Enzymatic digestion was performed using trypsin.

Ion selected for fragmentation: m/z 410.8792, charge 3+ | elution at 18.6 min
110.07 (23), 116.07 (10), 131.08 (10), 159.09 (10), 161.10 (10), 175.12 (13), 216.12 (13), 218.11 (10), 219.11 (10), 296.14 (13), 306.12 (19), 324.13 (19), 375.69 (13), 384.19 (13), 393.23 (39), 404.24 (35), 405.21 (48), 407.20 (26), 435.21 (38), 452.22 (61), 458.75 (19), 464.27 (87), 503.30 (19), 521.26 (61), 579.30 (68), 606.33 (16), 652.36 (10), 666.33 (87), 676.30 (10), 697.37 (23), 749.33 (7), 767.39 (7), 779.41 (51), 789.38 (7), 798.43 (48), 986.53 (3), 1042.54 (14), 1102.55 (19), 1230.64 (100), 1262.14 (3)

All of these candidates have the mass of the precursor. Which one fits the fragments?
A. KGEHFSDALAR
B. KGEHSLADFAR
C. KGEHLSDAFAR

C = KGEHLSDAFAR.

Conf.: confident
Fragment annotation: {"110.07": "immonium H", "175.12": "y1", "218.11": "b4-NH3(2+)", "324.13": "internal GEH", "375.69": "b7-NH3(2+)", "384.19": "b7(2+)", "393.23": "y3", "405.21": "precursor-NH3(3+)", "435.21": "b4-NH3", "452.22": "b4", "458.75": "y8(2+)", "464.27": "y4", "579.30": "y5", "652.36": "b6", "666.33": "y6", "749.33": "b7-H2O", "767.39": "b7", "779.41": "y7", "1102.55": "y10", "1230.64": "precursor"}